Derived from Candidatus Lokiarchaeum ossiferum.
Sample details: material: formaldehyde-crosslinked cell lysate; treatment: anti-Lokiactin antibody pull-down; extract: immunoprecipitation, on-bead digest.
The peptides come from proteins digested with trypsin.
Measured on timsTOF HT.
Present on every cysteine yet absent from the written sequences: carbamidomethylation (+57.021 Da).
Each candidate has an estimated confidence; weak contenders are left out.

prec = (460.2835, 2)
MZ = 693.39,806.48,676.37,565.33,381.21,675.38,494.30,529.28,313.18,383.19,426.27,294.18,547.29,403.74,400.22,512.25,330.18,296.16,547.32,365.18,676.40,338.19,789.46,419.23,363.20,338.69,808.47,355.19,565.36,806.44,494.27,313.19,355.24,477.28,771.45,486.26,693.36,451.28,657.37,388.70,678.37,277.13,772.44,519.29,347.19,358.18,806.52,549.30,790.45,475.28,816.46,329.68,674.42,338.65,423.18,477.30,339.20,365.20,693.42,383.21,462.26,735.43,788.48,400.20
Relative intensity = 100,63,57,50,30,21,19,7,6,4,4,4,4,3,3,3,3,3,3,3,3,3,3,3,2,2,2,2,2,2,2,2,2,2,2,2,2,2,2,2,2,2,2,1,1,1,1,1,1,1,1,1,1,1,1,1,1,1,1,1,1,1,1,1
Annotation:
294.18	y2
313.18	internal-LQA
338.19	y6-H2O++
338.69	y6-NH3++
347.19	y6++
355.24	b3
363.20	y3-H2O
381.21	y3
400.22	internal-QALS
403.74	y7++
419.23	internal-ALSF
426.27	b4
451.28	p-H2O++
494.30	y4
547.32	y5-H2O
565.33	y5
675.38	y6-H2O
676.37	y6-NH3
693.39	y6
788.48	y7-H2O
789.46	y7-NH3
806.48	y7
Candidates, best first:
1. ILQALSFK | very strong, 99%
Mods: none | Monoisotopic mass: 918.5539 Da | Intensity explained: 82% | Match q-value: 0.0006 | Source protein: DZANK-type domain-containing protein (NEF87_000704, A0ABY6HPD2) | Position in protein: 23-30 | Neutral mass: 918.552 Da